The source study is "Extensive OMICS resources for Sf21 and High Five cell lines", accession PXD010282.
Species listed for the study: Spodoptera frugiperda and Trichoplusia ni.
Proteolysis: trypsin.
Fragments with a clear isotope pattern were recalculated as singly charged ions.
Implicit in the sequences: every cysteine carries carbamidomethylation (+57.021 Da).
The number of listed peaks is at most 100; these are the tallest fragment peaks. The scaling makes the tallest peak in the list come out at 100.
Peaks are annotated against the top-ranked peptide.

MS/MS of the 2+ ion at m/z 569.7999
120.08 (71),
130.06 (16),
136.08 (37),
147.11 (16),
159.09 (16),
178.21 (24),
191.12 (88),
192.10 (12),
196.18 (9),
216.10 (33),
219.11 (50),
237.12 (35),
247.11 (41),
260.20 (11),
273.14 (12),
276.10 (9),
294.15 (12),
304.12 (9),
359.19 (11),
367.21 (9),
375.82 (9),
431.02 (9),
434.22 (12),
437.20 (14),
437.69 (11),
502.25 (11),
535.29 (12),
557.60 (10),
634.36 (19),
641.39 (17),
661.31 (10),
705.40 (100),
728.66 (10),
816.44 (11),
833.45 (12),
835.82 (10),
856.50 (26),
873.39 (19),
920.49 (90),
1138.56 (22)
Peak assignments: 147.11 y1 +K | 260.20 y2 +I | 535.29 y4 +M(+15.99)Q | 634.36 y5 +V | 705.40 y6 +A | 833.45 y7 +Q | 920.49 y8 +S | 219.11 b2 +AF | 641.39 y6-CH4SO | 191.12 a2 | 216.10 int SQ | 276.10 int M(+15.99)Q | 120.08 immonium F
Candidates:
1. AFSQAVM(+15.99)QIK (confidence 99%)
Modified residues: oxidation on M7
Molecular formula: C50H83N13O15S
Calculated monoisotopic mass: 1137.5852 Da
Matched intensity: 55%
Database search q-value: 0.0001
Measured neutral mass: 1137.585 Da